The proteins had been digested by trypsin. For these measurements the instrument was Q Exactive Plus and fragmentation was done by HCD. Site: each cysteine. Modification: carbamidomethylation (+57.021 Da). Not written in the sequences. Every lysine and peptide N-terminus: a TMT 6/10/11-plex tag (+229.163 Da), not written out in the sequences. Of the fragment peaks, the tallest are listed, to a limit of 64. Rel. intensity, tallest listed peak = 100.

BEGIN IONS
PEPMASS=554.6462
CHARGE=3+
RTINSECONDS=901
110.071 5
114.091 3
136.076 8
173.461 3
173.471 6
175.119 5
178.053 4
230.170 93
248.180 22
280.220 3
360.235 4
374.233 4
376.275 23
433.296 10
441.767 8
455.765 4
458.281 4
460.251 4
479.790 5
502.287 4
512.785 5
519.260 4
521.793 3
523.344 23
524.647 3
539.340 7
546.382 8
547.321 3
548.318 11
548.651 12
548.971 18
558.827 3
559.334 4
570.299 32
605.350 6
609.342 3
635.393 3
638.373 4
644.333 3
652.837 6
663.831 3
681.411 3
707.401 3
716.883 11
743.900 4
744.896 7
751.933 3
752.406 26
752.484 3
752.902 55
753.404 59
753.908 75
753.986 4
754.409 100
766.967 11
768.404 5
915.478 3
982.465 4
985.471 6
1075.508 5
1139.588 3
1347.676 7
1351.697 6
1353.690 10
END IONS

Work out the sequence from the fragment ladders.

A precursor at m/z 554.6462 with charge 3+ means a neutral mass of 1660.917 Da.

Reading the y ions from the C-terminus, with water plus a proton (19.018) as the start:
y1 376.275: +357.257 = K(+229.16)
y2 523.344: +147.069 = F
y3 638.373: +115.029 = D
y4 752.406: +114.033 = N
y5 915.478: +163.072 = Y
y6 1075.508: +160.030 = C(+57.02)
The whole peptide (MH+) lies 586.42 above the last y ion, matching K(+229.16) with the terminal +229.16

Matched peptide: KCYNDFK. Calculated mass: 1660.922 Da.

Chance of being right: 0.99
Identified fragments: 376.28 is y1; 523.34 is y2; 638.37 is y3; 752.41 is y4; 915.48 is y5; 1075.51 is y6; 374.23 is b2^2+; 455.77 is b3^2+; 512.79 is b4^2+; 1139.59 is b5; 570.30 is b5^2+; 548.97 is prec-NH3^3+; 136.08 is imm Y; 230.17 is tag ion